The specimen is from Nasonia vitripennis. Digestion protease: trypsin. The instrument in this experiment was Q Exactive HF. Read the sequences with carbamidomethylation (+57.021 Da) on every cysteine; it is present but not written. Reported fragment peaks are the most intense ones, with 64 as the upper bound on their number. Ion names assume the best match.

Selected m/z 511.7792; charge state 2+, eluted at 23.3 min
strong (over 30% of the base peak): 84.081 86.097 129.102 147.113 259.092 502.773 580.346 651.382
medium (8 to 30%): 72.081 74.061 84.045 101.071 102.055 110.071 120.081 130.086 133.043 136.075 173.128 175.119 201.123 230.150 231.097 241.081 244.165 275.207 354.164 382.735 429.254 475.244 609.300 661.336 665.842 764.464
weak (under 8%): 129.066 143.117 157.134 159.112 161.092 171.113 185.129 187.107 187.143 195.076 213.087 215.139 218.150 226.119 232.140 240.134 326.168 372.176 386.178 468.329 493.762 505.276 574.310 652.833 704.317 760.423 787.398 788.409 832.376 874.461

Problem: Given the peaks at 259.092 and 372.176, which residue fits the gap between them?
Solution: The peaks are 113.084 apart, matching leucine or isoleucine (L/I) with residue mass 113.084.

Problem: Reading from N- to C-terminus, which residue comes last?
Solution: Lysine [K].

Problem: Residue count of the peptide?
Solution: It contains 9 residues.

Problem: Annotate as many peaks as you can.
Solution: immonium T = 74.061 | immonium E-H2O = 84.045 | immonium K-NH3 = 84.081 | immonium L/I = 86.097 | AG-CO internal = 101.071 | a1 = 102.055 | immonium F = 120.081 | AG internal = 129.066 | y1-H2O = 129.102 | y1-NH3 = 130.086 | y1 = 147.113 | IA-CO internal = 157.134 | IA internal = 185.129 | TK internal = 230.150 | a2 = 231.097 | b2-H2O = 241.081 | b2 = 259.092 | y2 = 275.207 | b3-H2O = 354.164 | b3 = 372.176 | y7++ = 382.735 | precursor-H2O++ = 502.773 | y5 = 580.346 | y6 = 651.382 | y7 = 764.464

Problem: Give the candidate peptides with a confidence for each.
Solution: EEIAGFTKK
Confidence in the match: high, 99%
Not ruled out: none in contention

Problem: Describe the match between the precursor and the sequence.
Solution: The calculated m/z is 511.7795, so the error is -0.6 ppm.